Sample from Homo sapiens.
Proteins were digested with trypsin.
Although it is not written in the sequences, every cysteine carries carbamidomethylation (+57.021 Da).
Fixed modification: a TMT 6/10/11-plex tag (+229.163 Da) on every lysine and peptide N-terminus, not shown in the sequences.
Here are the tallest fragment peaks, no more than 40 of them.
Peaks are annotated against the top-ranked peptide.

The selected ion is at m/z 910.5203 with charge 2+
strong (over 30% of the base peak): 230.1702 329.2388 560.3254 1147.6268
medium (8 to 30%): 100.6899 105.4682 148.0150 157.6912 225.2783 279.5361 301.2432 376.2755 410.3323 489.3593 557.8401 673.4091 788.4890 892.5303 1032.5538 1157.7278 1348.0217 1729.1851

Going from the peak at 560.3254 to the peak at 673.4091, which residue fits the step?
Gap 113.0837: leucine or isoleucine (L/I), residue mass 113.0841.

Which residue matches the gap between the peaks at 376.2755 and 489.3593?
The difference is 113.0838, which corresponds to leucine or isoleucine (L/I), residue mass 113.0841.

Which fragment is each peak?
y1 +K = 376.28, y2 +L = 489.36, y5 +GQN = 788.49, y8 +PFD = 1147.63, b1 +V = 329.24, b4 +SGS = 560.33, b5 +L = 673.41, b8 +PFD = 1032.55, a1 = 301.24, cleaved tag = 230.17

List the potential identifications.
  VSGSLPFDGQNLK (99%)

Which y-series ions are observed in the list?
y1, y2, y5 and y8.